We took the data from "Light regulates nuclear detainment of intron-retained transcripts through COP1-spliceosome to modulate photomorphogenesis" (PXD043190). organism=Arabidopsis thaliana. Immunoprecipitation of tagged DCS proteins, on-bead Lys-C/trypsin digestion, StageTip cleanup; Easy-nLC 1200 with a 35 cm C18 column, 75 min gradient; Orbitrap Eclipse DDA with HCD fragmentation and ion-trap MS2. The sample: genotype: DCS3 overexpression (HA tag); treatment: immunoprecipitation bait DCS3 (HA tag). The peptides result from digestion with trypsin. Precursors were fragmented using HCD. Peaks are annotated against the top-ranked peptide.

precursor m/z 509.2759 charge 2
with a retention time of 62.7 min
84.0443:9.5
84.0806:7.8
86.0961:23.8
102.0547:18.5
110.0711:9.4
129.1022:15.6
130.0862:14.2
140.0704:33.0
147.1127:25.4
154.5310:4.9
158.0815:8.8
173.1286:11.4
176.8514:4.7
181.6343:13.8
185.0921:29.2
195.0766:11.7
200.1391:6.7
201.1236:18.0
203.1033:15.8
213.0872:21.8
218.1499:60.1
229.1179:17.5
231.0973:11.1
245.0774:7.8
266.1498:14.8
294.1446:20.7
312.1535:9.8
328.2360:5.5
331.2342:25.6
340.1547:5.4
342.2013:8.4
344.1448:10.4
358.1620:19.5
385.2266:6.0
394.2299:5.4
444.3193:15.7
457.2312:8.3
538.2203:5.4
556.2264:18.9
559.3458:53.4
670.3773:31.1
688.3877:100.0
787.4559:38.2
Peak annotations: 147.1127 = y1 +K; 218.1499 = y2 +A; 331.2342 = y3 +I; 444.3193 = y4 +L; 559.3458 = y5 +D; 688.3877 = y6 +E; 787.4559 = y7 +V; 394.2299 = y7 2+; 231.0973 = b2 +ET; 129.1022 = y1-H2O; 130.0862 = y1-NH3; 200.1391 = y2-H2O; 201.1236 = y2-NH3; 670.3773 = y6-H2O; 385.2266 = y7-H2O 2+; 213.0872 = b2-H2O; 312.1535 = b3-H2O; 556.2264 = b5-H2O; 102.0547 = a1; 203.1033 = a2; 229.1179 = int. VE; 245.0774 = int. ED; 342.2013 = int. DLI; 344.1448 = int. VED; 358.1620 = int. EDL; 457.2312 = int. VEDL; 84.0443 = immonium E-H2O; 84.0806 = immonium K-NH3; 86.0961 = immonium L/I
Interpretation: ETVEDLIAK
Probability correct: 0.99
Elemental formula: C44H76N10O17; Mass error: -1.7 ppm; Share of listed intensity explained: 78%; Precursor neutral mass: 1016.537 Da; Residues the ladder does not order: E1-T2